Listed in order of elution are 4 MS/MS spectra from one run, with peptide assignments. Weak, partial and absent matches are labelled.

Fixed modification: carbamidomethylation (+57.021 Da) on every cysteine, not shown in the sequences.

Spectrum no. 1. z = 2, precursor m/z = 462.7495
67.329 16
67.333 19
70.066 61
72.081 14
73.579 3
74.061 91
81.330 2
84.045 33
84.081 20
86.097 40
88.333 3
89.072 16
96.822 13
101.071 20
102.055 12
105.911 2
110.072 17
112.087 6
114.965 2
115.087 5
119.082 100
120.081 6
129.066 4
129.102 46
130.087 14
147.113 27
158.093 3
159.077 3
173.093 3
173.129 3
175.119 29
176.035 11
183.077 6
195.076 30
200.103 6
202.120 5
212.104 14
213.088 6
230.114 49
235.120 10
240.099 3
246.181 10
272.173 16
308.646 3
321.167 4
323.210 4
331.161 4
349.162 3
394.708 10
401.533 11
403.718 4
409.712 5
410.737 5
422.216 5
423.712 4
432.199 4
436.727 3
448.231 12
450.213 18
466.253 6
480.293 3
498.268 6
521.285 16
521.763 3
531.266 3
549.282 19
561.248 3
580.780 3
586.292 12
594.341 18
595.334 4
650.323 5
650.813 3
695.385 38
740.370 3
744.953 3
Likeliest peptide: ATGTRYAGK
P(correct): 40%
Labelled peaks:
  147.113 y1
  594.341 y5
  695.385 y6
  173.093 b2
  230.114 b3
  331.161 b4
  650.323 b6
  129.102 y1-H2O
  130.087 y1-NH3
  212.104 b3-H2O
  202.120 a3
  74.061 Imm-T
  84.081 Imm-K-NH3
  112.087 Imm-R-NH3

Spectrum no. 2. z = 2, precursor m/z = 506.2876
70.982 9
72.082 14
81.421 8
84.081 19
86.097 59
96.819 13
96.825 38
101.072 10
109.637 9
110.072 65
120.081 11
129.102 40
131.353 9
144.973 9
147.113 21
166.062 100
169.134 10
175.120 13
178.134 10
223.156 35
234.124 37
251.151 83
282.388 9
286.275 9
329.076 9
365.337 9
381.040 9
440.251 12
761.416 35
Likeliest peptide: none found

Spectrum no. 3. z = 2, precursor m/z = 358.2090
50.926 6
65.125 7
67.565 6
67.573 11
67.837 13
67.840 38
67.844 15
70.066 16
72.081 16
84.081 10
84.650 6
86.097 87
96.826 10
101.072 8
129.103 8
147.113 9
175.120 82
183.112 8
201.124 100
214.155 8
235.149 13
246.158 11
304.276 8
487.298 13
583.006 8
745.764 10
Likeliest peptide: unidentified

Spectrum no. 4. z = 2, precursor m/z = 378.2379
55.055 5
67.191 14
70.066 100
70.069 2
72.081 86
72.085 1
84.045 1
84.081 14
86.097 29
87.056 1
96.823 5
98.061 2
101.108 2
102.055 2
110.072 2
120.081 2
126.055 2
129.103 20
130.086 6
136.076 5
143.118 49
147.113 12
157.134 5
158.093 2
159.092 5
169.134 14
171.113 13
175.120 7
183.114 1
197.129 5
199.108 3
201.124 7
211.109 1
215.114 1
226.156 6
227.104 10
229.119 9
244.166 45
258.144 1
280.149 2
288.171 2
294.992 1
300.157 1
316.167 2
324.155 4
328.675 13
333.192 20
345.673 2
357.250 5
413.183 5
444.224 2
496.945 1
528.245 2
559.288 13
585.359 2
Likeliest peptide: AVEVLPK
P(correct): 65%
Labelled peaks:
  147.113 y1
  244.166 y2
  357.250 y3
  585.359 y5
  171.113 b2
  300.157 b3
  129.103 y1-H2O
  130.086 y1-NH3
  226.156 y2-H2O
  143.118 a2
  201.124 int VE-CO
  211.109 int VE-H2O
  229.119 int VE
  70.066 Imm-P
  72.081 Imm-V
  84.045 Imm-E-H2O
  84.081 Imm-K-NH3
  86.097 Imm-L/I
  101.108 Imm-K
  102.055 Imm-E

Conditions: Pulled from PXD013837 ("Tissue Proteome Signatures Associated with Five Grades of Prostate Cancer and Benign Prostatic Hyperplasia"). organism=Homo sapiens. Recorded for this sample: material: prostate tissue; clinical group: benign prostatic hyperplasia. Digestion of the proteins employed trypsin. Data were collected with HCD fragmentation on Q Exactive.